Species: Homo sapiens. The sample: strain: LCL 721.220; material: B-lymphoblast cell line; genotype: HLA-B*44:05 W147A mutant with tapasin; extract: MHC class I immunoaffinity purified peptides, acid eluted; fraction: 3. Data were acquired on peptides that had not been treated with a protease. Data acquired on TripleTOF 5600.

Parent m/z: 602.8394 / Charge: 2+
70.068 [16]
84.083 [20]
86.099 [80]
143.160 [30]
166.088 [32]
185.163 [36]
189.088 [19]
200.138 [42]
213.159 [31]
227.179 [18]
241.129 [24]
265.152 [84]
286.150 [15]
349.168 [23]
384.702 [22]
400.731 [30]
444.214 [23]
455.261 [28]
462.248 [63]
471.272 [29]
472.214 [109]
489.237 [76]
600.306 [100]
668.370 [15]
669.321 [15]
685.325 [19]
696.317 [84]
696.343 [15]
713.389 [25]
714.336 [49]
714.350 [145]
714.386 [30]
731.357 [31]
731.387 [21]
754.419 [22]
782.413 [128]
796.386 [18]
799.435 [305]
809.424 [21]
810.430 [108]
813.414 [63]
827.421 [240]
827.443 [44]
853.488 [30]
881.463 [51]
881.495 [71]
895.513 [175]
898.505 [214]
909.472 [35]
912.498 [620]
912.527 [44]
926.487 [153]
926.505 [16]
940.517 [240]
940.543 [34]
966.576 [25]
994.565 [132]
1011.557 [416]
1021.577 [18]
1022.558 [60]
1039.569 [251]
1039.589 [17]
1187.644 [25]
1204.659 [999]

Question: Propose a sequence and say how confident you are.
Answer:
- REGEKNILVF (prob. 0.99)

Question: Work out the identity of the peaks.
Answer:
84.083	imm K-NH3
86.099	imm L/I
166.088	y1
265.152	y2
286.150	b2
349.168	b6-NH3++
444.214	a4
462.248	b8-NH3++
472.214	b4
600.306	b5
696.343	b6-H2O
714.350	b6
799.435	a7
809.424	b7-H2O
827.443	b7
912.527	a8
940.517	b8
1021.577	b9-H2O
1022.558	b9-NH3
1039.589	b9
1204.659	prec

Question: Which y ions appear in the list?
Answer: y1 and y2.

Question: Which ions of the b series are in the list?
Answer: b2, b4, b5, b6, b7, b8 and b9.